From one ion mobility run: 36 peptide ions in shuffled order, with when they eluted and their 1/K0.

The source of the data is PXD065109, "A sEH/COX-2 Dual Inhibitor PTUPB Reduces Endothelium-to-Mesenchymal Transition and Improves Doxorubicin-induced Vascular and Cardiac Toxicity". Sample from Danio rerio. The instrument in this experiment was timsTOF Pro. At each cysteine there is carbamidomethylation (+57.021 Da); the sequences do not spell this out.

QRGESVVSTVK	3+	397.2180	21.5	0.691
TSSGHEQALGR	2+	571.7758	16.6	0.856
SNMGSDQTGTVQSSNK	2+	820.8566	19.1	0.986
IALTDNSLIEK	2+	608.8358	66.9	0.903
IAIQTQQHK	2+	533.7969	20.4	0.841
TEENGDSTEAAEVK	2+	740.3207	20.1	0.929
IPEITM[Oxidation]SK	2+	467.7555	57.7	0.776
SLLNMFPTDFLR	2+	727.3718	68.9	0.978
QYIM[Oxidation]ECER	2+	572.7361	22.1	0.868
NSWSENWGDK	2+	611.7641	60.0	0.868
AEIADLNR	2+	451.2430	26.2	0.781
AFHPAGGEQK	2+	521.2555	17.5	0.837
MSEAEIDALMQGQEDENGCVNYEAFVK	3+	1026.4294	66.8	1.006
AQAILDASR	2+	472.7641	25.7	0.800
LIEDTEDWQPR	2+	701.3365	60.9	0.919
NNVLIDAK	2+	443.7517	27.3	0.786
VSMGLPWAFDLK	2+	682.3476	68.1	0.950
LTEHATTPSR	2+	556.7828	18.6	0.843
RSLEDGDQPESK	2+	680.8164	18.5	0.893
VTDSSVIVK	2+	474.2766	25.4	0.781
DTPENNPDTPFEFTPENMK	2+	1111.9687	65.2	1.153
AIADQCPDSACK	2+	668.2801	20.9	0.902
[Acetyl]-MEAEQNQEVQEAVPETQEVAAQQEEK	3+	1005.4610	42.2	1.023
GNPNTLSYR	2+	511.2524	23.7	0.805
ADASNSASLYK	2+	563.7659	22.7	0.843
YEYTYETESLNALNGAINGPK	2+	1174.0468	66.8	1.232
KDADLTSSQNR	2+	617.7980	16.6	0.854
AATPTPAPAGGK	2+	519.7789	20.2	0.792
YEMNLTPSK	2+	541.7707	58.8	0.832
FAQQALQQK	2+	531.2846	23.6	0.844
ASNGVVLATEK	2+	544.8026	25.8	0.849
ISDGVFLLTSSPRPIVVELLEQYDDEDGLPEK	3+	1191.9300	69.1	1.057
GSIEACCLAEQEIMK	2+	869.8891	65.1	1.062
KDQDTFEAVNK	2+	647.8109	23.0	0.893
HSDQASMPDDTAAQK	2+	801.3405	20.5	0.971
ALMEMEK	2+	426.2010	27.7	0.746